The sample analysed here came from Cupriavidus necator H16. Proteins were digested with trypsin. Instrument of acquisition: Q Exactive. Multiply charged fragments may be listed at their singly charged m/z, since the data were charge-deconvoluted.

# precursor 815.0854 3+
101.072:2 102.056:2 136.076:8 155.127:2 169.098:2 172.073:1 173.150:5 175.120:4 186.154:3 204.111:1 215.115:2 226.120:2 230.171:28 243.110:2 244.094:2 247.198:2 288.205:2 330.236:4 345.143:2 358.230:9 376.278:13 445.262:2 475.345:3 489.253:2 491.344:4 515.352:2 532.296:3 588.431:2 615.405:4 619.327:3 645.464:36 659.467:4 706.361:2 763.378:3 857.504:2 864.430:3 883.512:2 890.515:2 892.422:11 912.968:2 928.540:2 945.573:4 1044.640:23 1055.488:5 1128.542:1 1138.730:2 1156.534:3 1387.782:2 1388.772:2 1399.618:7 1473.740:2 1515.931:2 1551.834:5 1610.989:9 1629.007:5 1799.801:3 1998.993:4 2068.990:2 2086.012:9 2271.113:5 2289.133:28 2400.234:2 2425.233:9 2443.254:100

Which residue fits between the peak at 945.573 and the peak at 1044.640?
The gap amounts to 99.067; the matching residue is valine (V) at residue mass 99.068.

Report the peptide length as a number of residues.
A total of 18 residues.

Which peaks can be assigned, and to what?
101.072,imm(Q)
102.056,imm(E)
136.076,imm(Y)
230.171,tag ion
330.236,a_1
345.143,TQD internal
358.230,b_1
376.278,y_1
445.262,b_2
515.352,y_2-NH3
532.296,b_3
619.327,b_4
645.464,y_3
706.361,b_5
763.378,b_6
857.504,y_5-NH3
864.430,a_7
892.422,b_7
912.968,y_14(2+)
928.540,y_6-NH3
945.573,y_6
1044.640,y_7
1055.488,b_8
1128.542,a_9
1156.534,b_9
1388.772,y_10
1399.618,b_11
1551.834,y_11
1998.993,y_16
2068.990,y_17-NH3
2086.012,y_17
2443.254,precursor

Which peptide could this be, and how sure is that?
{"(+229.16)-QSSSSGEYTQDVANDIRK(+229.16)": "99%"}

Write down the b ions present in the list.
b1, b2, b3, b4, b5, b6, b7, b8, b9 and b11.

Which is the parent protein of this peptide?
Succinate dehydrogenase flavoprotein subunit (sdhA, Q0K8F9), residues 452 to 469.

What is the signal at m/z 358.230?
m/z: 358.230 | Ion: b_1 | Description: the first residue (Q), charge 1+

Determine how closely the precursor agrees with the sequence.
-2.0 ppm, based on a calculated m/z of 815.0870.